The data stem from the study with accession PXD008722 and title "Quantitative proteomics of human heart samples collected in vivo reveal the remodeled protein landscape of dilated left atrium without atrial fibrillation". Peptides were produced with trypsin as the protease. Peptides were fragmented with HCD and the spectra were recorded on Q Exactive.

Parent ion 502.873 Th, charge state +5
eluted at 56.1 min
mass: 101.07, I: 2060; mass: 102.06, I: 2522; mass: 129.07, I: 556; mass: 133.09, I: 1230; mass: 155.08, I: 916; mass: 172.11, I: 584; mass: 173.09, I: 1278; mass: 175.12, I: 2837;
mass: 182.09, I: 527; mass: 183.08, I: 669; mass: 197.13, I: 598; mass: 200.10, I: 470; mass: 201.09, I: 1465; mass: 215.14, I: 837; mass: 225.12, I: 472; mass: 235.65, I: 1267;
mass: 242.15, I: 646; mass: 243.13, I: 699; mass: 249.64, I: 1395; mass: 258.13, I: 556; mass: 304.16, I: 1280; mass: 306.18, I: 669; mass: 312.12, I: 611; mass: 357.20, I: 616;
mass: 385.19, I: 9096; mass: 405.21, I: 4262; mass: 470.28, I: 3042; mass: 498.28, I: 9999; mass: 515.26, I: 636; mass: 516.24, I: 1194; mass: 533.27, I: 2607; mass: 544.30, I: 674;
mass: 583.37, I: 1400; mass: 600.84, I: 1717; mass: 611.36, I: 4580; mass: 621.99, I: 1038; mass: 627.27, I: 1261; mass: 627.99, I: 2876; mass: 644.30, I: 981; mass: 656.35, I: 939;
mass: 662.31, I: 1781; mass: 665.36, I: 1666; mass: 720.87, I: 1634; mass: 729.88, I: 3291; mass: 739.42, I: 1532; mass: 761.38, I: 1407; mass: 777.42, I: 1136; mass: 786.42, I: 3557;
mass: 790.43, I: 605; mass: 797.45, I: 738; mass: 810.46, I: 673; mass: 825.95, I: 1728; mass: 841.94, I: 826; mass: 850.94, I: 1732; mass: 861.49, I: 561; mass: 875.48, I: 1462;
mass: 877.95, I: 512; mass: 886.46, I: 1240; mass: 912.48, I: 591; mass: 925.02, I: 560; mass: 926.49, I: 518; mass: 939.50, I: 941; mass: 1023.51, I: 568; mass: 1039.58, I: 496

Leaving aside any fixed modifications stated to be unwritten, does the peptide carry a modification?
No modifications to list.

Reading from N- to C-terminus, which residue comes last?
Arginine, R.

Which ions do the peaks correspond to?
175.12 is y1 +R, 304.16 is y2 +E, 405.21 is y3 +T, 533.27 is y4 +Q, 662.31 is y5 +E, 761.38 is y6 +V, 544.30 is y9(2+) +RAV, 600.84 is y10(2+) +L, 665.36 is y11(2+) +E, 729.88 is y12(2+) +E, 786.42 is y13(2+) +L, 850.94 is y14(2+) +E, 886.46 is y15(2+) +A, 385.19 is b3 +RNN, 498.28 is b4 +L, 249.64 is b4(2+), 611.36 is b5 +L, 306.18 is b5(2+), 739.42 is b6 +Q, 810.46 is b7 +A, 939.50 is b8 +E, 790.43 is b13(2+), 825.95 is b14(2+) +A, 875.48 is b15(2+) +V, 925.02 is b16(2+) +V, 515.26 is y4-18, 516.24 is y4-17, 258.13 is y4-18(2+), 644.30 is y5-18, 656.35 is y11-18(2+), 720.87 is y12-18(2+), 777.42 is y13-18(2+), 841.94 is y14-18(2+), 877.95 is y15-17(2+), 357.20 is a3, 470.28 is a4, 583.37 is a5, 172.11 is int(QA-28), 173.09 is int(AE-28), 183.08 is int(AE-18), 200.10 is int(QA), 201.09 is int(AE), 215.14 is int(EL-28), 225.12 is int(EL-18), 242.15 is int(LQ), 243.13 is int(EL), 101.07 is Imm-Q, 102.06 is Imm-E

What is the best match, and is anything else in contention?
RNNLLQAELEELRAVVEQTER [0.99]